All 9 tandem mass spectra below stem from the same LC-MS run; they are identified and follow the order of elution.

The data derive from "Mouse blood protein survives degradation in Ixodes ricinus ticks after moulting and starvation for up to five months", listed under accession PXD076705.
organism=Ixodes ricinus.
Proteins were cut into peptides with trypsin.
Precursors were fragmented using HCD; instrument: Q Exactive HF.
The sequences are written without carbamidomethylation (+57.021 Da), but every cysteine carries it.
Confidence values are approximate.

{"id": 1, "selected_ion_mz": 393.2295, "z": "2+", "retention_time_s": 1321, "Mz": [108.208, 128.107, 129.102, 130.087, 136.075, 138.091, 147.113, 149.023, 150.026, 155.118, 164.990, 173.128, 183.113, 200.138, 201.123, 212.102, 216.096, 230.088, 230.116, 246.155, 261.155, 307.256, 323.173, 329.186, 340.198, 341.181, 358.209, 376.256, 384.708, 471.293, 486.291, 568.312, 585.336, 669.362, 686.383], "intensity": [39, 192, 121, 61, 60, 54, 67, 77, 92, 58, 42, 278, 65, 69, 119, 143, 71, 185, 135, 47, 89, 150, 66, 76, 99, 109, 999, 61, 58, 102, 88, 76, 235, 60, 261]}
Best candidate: VTNLPNK (firm)
PTMs: none
Backbone bonds with an ion: 6 of 6
Order not fixed by the main ion series: none
Assignments:
358.21  y3
173.13  a2
686.38  y6
585.34  y5
212.10  int PN
129.10  y1-H2O
201.12  b2
341.18  y3-NH3
471.29  y4
340.20  y3-H2O
261.16  y2
568.31  y5-NH3
216.10  int TN
147.11  y1
183.11  b2-H2O
130.09  y1-NH3
669.36  y6-NH3

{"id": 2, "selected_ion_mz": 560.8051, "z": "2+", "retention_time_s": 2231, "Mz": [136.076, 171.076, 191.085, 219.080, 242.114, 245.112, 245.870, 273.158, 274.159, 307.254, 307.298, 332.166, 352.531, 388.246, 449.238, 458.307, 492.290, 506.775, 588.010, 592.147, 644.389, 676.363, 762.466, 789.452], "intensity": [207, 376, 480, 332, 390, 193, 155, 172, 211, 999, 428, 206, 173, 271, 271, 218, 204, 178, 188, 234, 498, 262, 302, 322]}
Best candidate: M[Oxidation]ALLNIASSGK (good)
PTMs: oxidation on M1
Backbone bonds with an ion: 4 of 10
Order not fixed by the main ion series: M1-A2, N5-I6, A7-K11
Assignments:
191.09  a2
219.08  b2
789.45  y8
449.24  y5
676.36  y7
332.17  b3
273.16  y3-H2O

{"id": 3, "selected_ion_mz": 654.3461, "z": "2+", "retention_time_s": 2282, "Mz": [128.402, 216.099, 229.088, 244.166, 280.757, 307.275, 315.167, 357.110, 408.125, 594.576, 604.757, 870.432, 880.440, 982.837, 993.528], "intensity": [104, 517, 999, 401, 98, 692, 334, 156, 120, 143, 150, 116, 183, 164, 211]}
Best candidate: SQVILSTGYDPK (good)
PTMs: none
Backbone bonds with an ion: 4 of 11
Species: Ixodes ricinus
Order not fixed by the main ion series: S1-Q2, L5-D10, P11-K12
Assignments:
216.10  b2
244.17  y2
315.17  b3
993.53  y9
880.44  y8

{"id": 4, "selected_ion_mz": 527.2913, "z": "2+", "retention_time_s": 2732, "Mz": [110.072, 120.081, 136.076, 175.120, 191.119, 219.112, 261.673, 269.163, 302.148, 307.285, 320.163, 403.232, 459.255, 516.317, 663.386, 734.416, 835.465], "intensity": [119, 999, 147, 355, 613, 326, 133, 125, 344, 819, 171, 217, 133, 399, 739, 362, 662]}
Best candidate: AFTAFIVER (firm)
PTMs: none
Backbone bonds with an ion: 6 of 8
Order not fixed by the main ion series: A1-F2, V7-E8
Assignments:
120.08  imm F
663.39  y5
835.47  y7
191.12  a2
516.32  y4
734.42  y6
175.12  y1
302.15  b3-H2O
219.11  b2
403.23  y3
320.16  b3

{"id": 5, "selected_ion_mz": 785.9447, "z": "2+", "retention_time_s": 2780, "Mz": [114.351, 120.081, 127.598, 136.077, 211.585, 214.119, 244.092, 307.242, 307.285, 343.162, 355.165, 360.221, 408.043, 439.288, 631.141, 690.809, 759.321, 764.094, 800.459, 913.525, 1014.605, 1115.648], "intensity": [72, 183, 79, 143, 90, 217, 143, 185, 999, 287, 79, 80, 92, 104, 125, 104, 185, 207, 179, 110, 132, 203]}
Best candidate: VNELTTINVNIAAAK (good)
PTMs: none
Backbone bonds with an ion: 6 of 14
Order not fixed by the main ion series: V1-N2, T6-I7, N8-I11, A12-K15
Assignments:
343.16  b3
214.12  b2
1115.65  y11
800.46  y8
1014.61  y10
360.22  y4

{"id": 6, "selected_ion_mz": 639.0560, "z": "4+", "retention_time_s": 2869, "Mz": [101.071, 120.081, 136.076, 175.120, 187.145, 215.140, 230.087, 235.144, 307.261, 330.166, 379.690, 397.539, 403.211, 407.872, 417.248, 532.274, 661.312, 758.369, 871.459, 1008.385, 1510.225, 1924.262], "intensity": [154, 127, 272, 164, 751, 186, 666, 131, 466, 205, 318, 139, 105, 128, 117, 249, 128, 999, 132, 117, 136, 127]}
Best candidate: TLDLEEVHDANTDTQLPEDLER (good)
PTMs: none
Backbone bonds with an ion: 8 of 21
Order not fixed by the main ion series: T1-L2, L4-Q15, L20-E21
Assignments:
758.37  y6
187.15  a2
379.69  y6^2
532.27  y4
330.17  b3
215.14  b2
175.12  y1
101.07  imm Q
871.46  y7
661.31  y5
417.25  y3

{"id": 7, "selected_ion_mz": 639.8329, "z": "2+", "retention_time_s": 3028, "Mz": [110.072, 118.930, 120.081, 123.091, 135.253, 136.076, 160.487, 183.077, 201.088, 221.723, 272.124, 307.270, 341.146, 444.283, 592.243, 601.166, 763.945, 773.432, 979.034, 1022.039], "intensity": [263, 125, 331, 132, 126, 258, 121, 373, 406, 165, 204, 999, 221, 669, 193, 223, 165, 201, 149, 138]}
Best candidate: [Acetyl]-SAASFESIPTVK (good)
PTMs: acetylation on the N-terminus
Backbone bonds with an ion: 4 of 11
Order not fixed by the main ion series: S1-A2, S4-F5, E6-I8, P9-K12
Assignments:
444.28  y4
201.09  b2
183.08  b2-H2O
120.08  imm F
341.15  b4-H2O
272.12  b3
773.43  y7

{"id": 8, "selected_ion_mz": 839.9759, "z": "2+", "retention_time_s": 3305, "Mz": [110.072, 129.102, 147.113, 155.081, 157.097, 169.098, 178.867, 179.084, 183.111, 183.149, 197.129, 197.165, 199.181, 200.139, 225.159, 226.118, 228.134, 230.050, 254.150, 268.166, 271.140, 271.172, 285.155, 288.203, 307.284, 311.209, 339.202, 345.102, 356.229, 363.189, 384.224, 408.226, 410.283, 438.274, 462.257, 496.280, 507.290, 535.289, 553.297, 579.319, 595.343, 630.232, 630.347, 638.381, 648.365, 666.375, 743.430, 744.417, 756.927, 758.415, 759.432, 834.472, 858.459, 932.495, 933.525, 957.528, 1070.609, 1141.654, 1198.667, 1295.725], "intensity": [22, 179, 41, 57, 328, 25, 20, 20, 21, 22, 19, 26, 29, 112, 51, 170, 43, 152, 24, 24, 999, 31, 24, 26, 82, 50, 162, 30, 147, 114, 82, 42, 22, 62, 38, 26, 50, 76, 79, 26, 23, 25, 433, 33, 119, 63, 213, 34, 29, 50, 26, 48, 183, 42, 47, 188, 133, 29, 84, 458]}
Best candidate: GVNLPGALVDLPAVSEK (firm)
PTMs: none
Backbone bonds with an ion: 13 of 16
Order not fixed by the main ion series: G1-V2, P12-A13, S15-E16
Assignments:
271.14  b3
1295.73  y13
630.35  y6
157.10  b2
743.43  y7
957.53  y9
858.46  y8
129.10  a2
226.12  int PGA
339.20  int LPGA
356.23  a4
1070.61  y10
648.37  y13^2
363.19  y3
200.14  int NL-CO
1198.67  y12
384.22  b4
553.30  int PGALVD
438.27  int PGALV
155.08  int PG
228.13  int NL
147.11  y1
462.26  y4
1141.65  y11
169.10  int PA
268.17  int LPG

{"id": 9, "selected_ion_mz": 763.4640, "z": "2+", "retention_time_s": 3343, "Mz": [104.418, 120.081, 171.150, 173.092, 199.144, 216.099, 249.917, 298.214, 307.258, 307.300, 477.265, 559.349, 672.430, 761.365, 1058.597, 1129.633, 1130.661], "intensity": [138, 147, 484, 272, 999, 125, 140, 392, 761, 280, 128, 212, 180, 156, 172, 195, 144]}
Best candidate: VVVVATGDILALEVK (good)
PTMs: none
Backbone bonds with an ion: 6 of 14
Order not fixed by the main ion series: T6-I9, A11-K15
Assignments:
199.14  b2
171.15  a2
298.21  b3
173.09  int AT
559.35  y5
1129.63  y11
672.43  y6
1058.60  y10